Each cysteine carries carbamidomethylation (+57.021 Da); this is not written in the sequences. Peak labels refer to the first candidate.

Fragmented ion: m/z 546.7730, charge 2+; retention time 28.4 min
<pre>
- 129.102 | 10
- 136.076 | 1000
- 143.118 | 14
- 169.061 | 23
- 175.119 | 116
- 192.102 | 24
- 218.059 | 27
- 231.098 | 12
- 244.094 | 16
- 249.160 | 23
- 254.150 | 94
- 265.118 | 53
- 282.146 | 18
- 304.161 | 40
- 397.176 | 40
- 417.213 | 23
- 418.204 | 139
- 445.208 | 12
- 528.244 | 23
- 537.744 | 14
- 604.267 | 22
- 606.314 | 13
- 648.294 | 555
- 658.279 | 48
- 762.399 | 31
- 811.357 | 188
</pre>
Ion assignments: {"606.314": "y_6", "762.399": "y_8", "218.059": "b_2", "129.102": "y_1-H2O"}
Interpretation: GCIGVGDSSLK (90%)
Calculated mass: 1091.5281 Da; Backbone bonds with an ion: 3 of 10; Organism: Homo sapiens; Order not shown by the fragments: G1-C2, G4-V5, G6-K11

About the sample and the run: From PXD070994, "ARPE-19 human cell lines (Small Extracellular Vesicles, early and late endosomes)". The biological source of the sample is Homo sapiens. Proteolysis: trypsin. Spectra from Q Exactive HF.